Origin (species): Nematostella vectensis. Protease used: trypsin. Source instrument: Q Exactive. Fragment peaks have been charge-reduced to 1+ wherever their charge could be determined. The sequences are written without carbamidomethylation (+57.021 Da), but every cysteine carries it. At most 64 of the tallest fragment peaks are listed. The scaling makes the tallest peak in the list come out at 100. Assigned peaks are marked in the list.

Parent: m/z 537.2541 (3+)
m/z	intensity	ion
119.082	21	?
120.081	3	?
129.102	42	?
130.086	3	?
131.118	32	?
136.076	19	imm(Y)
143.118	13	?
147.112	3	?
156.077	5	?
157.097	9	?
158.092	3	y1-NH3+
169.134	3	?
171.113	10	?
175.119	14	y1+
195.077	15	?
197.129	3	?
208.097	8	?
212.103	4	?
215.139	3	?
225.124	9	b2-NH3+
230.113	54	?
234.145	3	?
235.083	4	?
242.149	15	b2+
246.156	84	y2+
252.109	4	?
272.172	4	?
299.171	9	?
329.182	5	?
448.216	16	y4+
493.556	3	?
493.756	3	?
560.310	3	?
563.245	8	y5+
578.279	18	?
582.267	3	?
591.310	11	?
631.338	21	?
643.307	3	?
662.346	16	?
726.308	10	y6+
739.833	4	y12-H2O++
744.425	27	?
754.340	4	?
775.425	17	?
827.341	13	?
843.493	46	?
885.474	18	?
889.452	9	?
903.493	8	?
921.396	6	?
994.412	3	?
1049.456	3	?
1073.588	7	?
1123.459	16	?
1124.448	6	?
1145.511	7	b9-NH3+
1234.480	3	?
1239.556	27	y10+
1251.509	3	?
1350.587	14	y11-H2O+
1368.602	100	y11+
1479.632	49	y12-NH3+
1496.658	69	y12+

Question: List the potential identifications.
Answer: LQELREDYDSDAR [0.99]

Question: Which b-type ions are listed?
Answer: b2.

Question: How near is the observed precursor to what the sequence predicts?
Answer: m/z calculated: 537.2533. Resulting error: +1.5 ppm.

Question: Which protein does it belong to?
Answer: Lamin (NEMVEDRAFT_v1g170348, A7SGD1), residues 257 to 269.

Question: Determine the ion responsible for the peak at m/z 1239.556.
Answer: m/z 1239.556 represents y10+, namely the last 10 residues (LREDYDSDAR), charge 1+.